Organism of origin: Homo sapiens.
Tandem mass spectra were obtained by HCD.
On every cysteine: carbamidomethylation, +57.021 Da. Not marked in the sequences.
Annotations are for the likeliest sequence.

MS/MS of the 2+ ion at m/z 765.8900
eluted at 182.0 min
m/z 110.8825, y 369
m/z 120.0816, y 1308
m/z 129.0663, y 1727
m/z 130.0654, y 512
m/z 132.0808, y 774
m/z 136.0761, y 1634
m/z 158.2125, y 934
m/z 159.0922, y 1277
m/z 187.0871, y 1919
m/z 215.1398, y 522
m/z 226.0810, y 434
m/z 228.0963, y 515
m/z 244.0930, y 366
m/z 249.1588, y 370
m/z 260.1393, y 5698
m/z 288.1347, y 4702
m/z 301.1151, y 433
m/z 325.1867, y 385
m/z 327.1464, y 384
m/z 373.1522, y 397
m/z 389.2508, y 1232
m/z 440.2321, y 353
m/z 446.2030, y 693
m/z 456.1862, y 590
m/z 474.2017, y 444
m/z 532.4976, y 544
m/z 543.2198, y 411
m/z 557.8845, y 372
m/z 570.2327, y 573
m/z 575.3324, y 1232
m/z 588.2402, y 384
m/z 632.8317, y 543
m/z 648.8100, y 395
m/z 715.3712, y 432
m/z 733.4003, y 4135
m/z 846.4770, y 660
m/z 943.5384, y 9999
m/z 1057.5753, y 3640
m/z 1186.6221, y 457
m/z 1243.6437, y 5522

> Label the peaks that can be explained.
y3 389.2508
y4 575.3324
y6 733.4003
y7 846.4770
y8 943.5384
y9 1057.5753
y10 1186.6221
y11 1243.6437
y12++ 715.3712
b2 288.1347
b4 474.2017
b5 588.2402
b3-H2O 327.1464
b4-H2O 456.1862
b5-H2O 570.2327
a2 260.1393
a4 446.2030
int(TL) 215.1398
int(EN-H2O) 226.0810
int(EN) 244.0930
int(GEN) 301.1151
int(NPI) 325.1867
int(WGE) 373.1522
W immonium 159.0922

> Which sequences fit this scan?
TWGENPIGTWTLR (confidence 99%)

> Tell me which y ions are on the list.
y3, y4, y6, y7, y8, y9, y10, y11 and y12.

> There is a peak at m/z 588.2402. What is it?
You are looking at b5 at m/z 588.2402, which corresponds to the first 5 residues (TWGEN), charge 1+.